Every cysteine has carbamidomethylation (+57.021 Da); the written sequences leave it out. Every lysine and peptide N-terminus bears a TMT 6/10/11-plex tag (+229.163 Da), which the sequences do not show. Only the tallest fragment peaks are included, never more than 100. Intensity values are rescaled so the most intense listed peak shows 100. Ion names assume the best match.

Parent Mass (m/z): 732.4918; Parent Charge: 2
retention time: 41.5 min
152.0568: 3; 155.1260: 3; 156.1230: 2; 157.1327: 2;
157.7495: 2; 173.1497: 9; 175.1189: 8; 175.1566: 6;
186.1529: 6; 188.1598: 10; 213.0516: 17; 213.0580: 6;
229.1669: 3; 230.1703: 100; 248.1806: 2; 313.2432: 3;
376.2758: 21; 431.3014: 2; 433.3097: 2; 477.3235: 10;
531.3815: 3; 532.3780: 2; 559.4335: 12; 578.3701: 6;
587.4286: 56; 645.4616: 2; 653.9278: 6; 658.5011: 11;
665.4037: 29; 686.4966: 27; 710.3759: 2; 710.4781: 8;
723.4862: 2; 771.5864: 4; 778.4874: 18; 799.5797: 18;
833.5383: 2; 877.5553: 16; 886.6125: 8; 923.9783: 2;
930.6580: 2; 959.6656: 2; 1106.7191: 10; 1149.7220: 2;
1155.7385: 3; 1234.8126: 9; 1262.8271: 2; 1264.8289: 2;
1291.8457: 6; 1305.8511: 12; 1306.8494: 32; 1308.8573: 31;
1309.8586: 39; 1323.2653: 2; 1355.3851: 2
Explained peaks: 376.2758 y(1), 477.3235 y(2), 578.3701 y(3), 665.4037 y(4), 778.4874 y(5), 877.5553 y(6), 587.4286 b(1), 686.4966 b(2), 799.5797 b(3), 886.6125 b(4), 559.4335 a(1), 658.5011 a(2), 771.5864 a(3), 723.4862 precursor-18^2, 230.1703 tag ion
Suggested sequence: KVISTTK
Match confidence: 0.99
Molecular formula: C58[13C]12H125N12[15N]3O17
Theoretical neutral mass: 1462.9691 Da
Neutral mass: 1462.969 Da
Residues whose order the peaks leave open: none

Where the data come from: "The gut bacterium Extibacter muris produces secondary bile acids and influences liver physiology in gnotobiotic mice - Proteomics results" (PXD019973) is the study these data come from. Derived from Mus musculus. Mice were colonized from birth with the minimal microbiota Oligo-MM with or without Extibacter muris and fed a low-fat or high-fat diet for eight weeks. Liver proteomes were measured by TMT-labelled untargeted proteomics to assess the effect of E. muris colonization. Recorded for this sample: material: liver. The digestion used trypsin. These spectra were measured on Q Exactive HF.